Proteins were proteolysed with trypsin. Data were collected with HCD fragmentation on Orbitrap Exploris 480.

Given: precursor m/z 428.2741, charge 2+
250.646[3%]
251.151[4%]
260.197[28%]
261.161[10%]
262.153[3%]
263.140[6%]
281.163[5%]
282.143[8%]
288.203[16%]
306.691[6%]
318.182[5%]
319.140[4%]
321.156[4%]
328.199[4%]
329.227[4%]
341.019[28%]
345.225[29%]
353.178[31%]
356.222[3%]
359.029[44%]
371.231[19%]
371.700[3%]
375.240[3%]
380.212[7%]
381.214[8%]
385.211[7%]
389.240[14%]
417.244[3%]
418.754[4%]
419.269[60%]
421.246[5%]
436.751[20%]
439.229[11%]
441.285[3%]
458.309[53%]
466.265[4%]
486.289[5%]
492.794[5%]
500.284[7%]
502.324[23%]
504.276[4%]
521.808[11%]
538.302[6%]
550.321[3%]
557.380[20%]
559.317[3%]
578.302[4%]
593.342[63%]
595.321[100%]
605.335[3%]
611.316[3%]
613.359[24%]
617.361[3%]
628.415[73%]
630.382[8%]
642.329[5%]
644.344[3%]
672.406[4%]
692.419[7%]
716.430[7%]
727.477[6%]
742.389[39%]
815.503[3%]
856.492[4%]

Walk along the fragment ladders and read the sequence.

Precursor m/z 428.2741 at 2+ works out to 854.534 Da neutral mass.

y series, read from the C-terminus, beginning at water plus a proton (19.018):
y2 288.203: +269.185 = possibly L/I + R
y3 345.225: +57.022 = G
y4 458.309: +113.084 = L/I
y5 557.380: +99.071 = V
y6 628.415: +71.035 = A
y7 727.477: +99.062 = V
From: last y ion; to: whole peptide (MH+); difference: 128.06 = Q

These singly charged ions give only part of the sequence: QVAVLG[269.185 Da]. L = Leu or Ile.

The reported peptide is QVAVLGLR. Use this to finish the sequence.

LR accounts for the 269.185 gap (calc. 269.185).
Calculated mass 854.534 Da; observed 854.534 Da.

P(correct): 99%
Ions assigned: 281.16: b3-H2O; 282.14: b3-NH3; 288.20: y2; 328.20: y3-NH3; 345.23: y3; 381.21: b4-NH3; 419.27: precursor-H2O++; 441.29: y4-NH3; 458.31: y4; 557.38: y5; 628.42: y6; 727.48: y7
Apparently also in the isolation window: LFGVTYR, charge 2, m/z 428.24; its peaks: 261.16: b2; 318.18: b3; 439.23: y3; 538.30: y4; 595.32: y5; 742.39: y6